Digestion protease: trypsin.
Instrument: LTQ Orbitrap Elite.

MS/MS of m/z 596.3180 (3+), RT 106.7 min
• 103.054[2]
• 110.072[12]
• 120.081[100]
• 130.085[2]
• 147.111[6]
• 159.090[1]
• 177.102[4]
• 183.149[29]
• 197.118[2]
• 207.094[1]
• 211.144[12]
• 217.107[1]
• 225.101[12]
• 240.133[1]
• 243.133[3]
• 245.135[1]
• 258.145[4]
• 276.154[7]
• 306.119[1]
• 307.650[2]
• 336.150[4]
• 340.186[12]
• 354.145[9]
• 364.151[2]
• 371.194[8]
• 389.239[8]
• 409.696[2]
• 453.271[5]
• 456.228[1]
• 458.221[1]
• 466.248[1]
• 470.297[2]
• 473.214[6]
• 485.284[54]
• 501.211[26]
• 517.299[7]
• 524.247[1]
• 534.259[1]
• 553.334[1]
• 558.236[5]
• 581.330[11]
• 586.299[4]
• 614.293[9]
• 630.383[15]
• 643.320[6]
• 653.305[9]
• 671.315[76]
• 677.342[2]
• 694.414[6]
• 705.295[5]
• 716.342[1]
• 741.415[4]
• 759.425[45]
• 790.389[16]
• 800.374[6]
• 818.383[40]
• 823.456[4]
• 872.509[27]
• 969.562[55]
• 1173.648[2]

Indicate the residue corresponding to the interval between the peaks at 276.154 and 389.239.
A difference of 113.085 is observed; it matches leucine or isoleucine (L/I), residue mass 113.084.

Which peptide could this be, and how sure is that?
HSEFIGFPIELQIEK
ID confidence: high
Competing matches: none in contention

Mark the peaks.
imm. H 110.072; imm. F 120.081; y1-NH3 130.085; y1 147.111; internal-PI-CO 183.149; internal-PI 211.144; b2 225.101; internal-IE 243.133; y2-H2O 258.145; y2 276.154; b5++ 307.650; internal-PIE 340.186; b3 354.145; internal-SEF 364.151; internal-ELQ 371.194; y3 389.239; b7++ 409.696; internal-PIEL 453.271; b8++ 458.221; a4 473.214; y8++ 485.284; b4 501.211; y4 517.299; internal-PIELQ 581.330; a5 586.299; b5 614.293; y5 630.383; a6 643.320; b6-H2O 653.305; b6 671.315; internal-PIELQI 694.414; y6-H2O 741.415; y6 759.425; a7 790.389; b7-H2O 800.374; b7 818.383; y7 872.509; y8 969.562; y10 1173.648

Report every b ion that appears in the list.
b2, b3, b4, b5, b6, b7 and b8.